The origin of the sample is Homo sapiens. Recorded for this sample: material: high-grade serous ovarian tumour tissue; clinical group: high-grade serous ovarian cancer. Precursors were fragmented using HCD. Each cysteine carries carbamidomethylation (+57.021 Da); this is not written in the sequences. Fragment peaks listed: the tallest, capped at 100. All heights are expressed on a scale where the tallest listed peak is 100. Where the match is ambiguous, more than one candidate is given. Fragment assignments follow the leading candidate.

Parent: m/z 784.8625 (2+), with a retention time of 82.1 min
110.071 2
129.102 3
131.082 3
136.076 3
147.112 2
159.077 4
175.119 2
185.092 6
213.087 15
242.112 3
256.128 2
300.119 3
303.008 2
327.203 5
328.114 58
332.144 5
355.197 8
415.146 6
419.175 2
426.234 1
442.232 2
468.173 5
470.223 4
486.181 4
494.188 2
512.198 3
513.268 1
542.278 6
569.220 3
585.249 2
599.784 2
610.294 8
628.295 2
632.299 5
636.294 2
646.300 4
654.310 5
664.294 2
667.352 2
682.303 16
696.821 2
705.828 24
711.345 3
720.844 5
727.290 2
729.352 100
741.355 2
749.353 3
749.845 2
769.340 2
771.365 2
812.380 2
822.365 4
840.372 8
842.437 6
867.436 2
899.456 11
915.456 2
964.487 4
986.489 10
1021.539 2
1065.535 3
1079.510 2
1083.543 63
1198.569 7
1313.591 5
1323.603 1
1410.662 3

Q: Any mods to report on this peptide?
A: No modifications to list.

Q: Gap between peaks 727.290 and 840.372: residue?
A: A residue mass of 113.084, that of leucine or isoleucine (L/I), matches the observed gap of 113.082.

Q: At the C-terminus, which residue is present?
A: T, threonine.

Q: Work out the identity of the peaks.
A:
332.14 → y3 +PDT
419.18 → y4 +S
632.30 → y6 +GR
729.35 → y7 +P
842.44 → y8 +L
899.46 → y9 +G
986.49 → y10 +S
1083.54 → y11 +P
542.28 → y11(2+)
1198.57 → y12 +D
599.78 → y12(2+)
1313.59 → y13 +D
1410.66 → y14 +P
705.83 → y14(2+)
159.08 → b2 +AS
256.13 → b3 +P
486.18 → b5 +DD
727.29 → b8 +PSG
840.37 → b9 +L
711.35 → y7-H2O
1065.54 → y11-H2O
696.82 → y14-H2O(2+)
468.17 → b5-H2O
822.37 → b9-H2O
610.29 → b13-H2O(2+)
131.08 → a2
812.38 → a9
185.09 → int. SP
213.09 → int. PD
242.11 → int. PSG
300.12 → int. SPD
328.11 → int. PDD
355.20 → int. PSGL
415.15 → int. SPDD
512.20 → int. PDDPS
569.22 → int. PDDPSG

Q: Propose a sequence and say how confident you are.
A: ASPDDPSGLPGRSPDT
How sure: 99%

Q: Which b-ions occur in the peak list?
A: b2, b3, b5, b8 and b9.